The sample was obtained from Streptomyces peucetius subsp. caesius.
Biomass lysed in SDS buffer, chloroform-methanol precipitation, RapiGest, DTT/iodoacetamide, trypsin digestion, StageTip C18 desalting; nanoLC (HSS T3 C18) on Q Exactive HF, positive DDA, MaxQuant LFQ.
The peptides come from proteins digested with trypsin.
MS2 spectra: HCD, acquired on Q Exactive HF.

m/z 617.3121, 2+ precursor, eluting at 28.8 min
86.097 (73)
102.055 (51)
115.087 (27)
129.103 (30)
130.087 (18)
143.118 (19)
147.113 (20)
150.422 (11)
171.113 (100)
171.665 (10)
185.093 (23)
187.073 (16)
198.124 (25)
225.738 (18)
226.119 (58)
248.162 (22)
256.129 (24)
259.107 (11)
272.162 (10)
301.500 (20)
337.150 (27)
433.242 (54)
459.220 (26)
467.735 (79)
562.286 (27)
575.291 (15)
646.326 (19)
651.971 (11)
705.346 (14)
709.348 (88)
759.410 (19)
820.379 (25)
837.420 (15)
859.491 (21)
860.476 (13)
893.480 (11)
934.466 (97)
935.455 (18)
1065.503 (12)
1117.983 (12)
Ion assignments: 147.113 y1 | 248.162 y2 | 433.242 y4 | 562.286 y5 | 709.348 y6 | 837.420 y7 | 934.466 y8 | 467.735 y8(2+) | 171.113 b2 | 129.103 y1-H2O | 130.087 y1-NH3 | 820.379 y7-NH3 | 459.220 y8-NH3(2+) | 143.118 a2 | 272.162 a3 | 187.073 int(GE) | 198.124 int(PQ-CO) | 226.119 int(PQ) | 86.097 imm(L/I) | 102.055 imm(E)
Potential peptides:
1) LGEPQFEGQTK - 99%
Modified residues: none; Molecular formula: C54H84N14O19; Share of listed intensity explained: 72%; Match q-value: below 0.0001; Organism: Streptomyces peucetius; Observed mass: 1232.610 Da